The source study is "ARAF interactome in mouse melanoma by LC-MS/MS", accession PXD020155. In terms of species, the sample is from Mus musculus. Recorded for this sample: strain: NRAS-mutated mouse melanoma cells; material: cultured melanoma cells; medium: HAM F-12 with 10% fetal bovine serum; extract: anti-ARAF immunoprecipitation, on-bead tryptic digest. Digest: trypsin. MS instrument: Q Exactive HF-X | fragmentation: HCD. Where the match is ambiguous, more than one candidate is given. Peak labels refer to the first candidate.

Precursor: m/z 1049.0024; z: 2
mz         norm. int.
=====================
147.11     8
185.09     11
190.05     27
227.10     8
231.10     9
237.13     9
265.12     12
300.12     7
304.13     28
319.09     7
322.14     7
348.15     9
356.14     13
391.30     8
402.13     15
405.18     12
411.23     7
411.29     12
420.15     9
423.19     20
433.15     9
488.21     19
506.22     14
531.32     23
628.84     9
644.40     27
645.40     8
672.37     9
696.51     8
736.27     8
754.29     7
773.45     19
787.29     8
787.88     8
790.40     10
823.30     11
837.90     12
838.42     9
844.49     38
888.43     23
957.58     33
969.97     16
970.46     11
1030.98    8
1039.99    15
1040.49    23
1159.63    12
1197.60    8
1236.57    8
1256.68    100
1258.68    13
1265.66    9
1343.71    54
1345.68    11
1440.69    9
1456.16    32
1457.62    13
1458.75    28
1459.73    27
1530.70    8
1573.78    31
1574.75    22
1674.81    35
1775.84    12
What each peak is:
ion	m/z
y1	147.11
SP internal	185.09
TY-CO internal	237.13
TY internal	265.12
DSP internal	300.12
b3-H2O	304.13
b3	322.14
b4-H2O	405.18
b4	423.19
TTDD internal	433.15
b5-H2O	506.22
y4	531.32
y11^2	628.84
y5	644.40
y12^2	672.37
b7-H2O	736.27
b7	754.29
y6	773.45
b8-H2O	823.30
y15^2	837.90
y7	844.49
y16^2	888.43
y8	957.58
y17^2	969.97
p-H2O^2	1039.99
p-NH3^2	1040.49
y10	1159.63
y11	1256.68
y12	1343.71
y13	1458.75
y14	1573.78
y15	1674.81
y16	1775.84
Possible sequences:
1) GTYTTDDSPSDIAEIRLDK, secure
Calculated mass: 2095.9910 Da
Precursor mass error: -0.3 ppm
From protein: E3 ubiquitin-protein ligase MYCBP2 (Mycbp2, Q7TPH6)
Protein positions: 1798-1816
Organism: Mus musculus
Precursor neutral mass: 2095.990 Da
Stretches of unproven order: G1-T2, S10-D11, R16-D18